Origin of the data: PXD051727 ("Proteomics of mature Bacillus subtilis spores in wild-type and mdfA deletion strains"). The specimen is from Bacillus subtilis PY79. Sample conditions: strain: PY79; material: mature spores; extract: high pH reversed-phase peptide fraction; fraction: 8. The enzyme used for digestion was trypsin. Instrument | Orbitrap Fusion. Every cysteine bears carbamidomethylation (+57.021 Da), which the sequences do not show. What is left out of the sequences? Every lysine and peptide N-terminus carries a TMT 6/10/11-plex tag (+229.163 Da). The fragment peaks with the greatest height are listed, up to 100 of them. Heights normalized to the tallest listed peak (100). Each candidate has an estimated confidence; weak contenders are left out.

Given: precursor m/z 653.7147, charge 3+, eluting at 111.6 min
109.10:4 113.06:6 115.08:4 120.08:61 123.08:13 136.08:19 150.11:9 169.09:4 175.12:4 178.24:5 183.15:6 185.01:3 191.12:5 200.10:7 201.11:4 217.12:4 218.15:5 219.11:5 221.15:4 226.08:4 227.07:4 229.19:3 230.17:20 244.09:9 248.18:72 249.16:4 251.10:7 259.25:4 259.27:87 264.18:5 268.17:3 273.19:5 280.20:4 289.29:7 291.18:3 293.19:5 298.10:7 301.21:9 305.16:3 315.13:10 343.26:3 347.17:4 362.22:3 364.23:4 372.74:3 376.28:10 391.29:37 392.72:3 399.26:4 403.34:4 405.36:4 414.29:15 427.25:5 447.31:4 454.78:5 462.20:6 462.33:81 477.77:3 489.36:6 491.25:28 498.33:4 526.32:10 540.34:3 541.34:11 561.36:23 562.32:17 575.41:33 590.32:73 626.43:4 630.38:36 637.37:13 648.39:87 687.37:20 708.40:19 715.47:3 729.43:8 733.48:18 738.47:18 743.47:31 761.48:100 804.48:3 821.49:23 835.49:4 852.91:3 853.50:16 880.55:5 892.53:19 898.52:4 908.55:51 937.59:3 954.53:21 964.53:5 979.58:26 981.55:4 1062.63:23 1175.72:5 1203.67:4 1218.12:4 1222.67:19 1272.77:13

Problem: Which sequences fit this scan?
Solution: {"GGM[Oxidation]VPPLGIALATTIFR": "99%"}

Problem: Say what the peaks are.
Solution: 175.12 y(1) +R, 637.37 y(5), 708.40 y(6) +A, 821.49 y(7) +L, 892.53 y(8) +A, 1062.63 y(10) +GI, 1175.72 y(11) +L, 1272.77 y(12) +P, 491.25 b(3) +GGM[Oxidation], 590.32 b(4) +V, 687.37 b(5) +P, 954.53 b(8) +PLG, 305.16 y(2)-NH3, 427.25 b(3)-CH4SO, 526.32 b(4)-CH4SO, 562.32 a(4), 268.17 PLG internal, 120.08 Imm-F, 230.17 whole tag

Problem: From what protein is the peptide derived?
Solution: PTS system fructose-specific EIIABC component (fruA, P71012), residues 516 to 532.

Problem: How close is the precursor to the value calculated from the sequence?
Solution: Since the calculated m/z is 653.7148, the error works out to -0.2 ppm.